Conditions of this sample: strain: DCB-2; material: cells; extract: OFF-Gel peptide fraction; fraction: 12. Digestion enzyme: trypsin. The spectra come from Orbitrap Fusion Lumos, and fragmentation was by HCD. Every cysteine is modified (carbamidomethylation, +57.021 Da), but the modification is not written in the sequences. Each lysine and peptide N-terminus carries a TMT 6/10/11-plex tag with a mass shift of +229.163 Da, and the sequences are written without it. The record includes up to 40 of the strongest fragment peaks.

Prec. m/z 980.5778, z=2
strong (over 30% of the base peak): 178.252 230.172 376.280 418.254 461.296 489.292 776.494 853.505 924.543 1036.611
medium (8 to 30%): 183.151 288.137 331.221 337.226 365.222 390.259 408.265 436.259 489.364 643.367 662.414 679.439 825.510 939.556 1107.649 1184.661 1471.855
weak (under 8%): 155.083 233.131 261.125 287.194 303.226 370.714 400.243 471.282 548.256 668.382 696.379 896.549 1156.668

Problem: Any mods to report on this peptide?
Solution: Yes. Modification list: oxidation to kynurenine on W12.

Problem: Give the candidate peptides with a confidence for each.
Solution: {"TSAPGPIAPYPW[Trp->Kynurenin]IK": "90%"}

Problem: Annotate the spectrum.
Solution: 776.49 y4 | 489.29 b3 | 1036.61 y6 | 418.25 b2 | 230.17 cleaved tag | 376.28 y1 | 924.54 b8 | 461.30 a3 | 853.51 b7 | 288.14 PW[Trp->Kynurenin] internal | 825.51 a7 | 643.37 b5 | 331.22 b1 | 489.36 y2 | 436.26 PGPIA internal | 1107.65 y7 | 939.56 y5 | 662.41 y3-NH3 | 1184.66 b10 | 390.26 a2 | 365.22 PGPI internal | 679.44 y3 | 1471.86 y11 | 233.13 PY-CO internal | 303.23 a1 | 1156.67 a10 | 471.28 b3-H2O | 400.24 b2-H2O | 155.08 PG internal | 896.55 a8 | 261.13 PY internal | 548.26 PYPW[Trp->Kynurenin] internal

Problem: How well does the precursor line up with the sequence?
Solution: The deviation from the calculated m/z of 980.5690 is +8.9 ppm.

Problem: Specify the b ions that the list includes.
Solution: b1, b2, b3, b5, b7, b8 and b10.

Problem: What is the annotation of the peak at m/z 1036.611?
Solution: What appears at m/z 1036.611 is y6, namely the last 6 residues (PYPWIK), charge 1+.